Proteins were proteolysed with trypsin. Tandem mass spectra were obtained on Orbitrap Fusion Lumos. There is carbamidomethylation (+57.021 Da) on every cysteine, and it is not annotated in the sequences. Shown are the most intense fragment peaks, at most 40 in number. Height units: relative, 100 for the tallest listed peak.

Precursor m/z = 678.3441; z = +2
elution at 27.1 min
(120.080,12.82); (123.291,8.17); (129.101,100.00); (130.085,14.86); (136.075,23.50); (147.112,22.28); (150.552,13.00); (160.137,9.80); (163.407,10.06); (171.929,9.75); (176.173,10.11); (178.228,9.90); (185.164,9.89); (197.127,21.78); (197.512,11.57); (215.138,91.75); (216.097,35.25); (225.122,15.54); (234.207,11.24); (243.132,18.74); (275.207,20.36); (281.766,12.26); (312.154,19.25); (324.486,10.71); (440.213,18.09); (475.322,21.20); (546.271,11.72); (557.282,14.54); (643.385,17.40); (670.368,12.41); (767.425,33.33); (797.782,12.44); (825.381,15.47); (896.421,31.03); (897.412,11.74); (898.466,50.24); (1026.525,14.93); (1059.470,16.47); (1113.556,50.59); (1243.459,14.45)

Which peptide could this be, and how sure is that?
ELSQMYESLKK
Estimated confidence: confident, 99%

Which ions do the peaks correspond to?
129.101 is y1-H2O, 130.085 is y1-NH3, 136.075 is Y immonium, 147.112 is y1, 215.138 is a2, 216.097 is internal SQ, 225.122 is b2-H2O, 243.132 is b2, 275.207 is y2, 312.154 is b3-H2O, 440.213 is b4-H2O, 475.322 is y4, 557.282 is y9 2+, 767.425 is y6, 898.466 is y7, 1026.525 is y8, 1113.556 is y9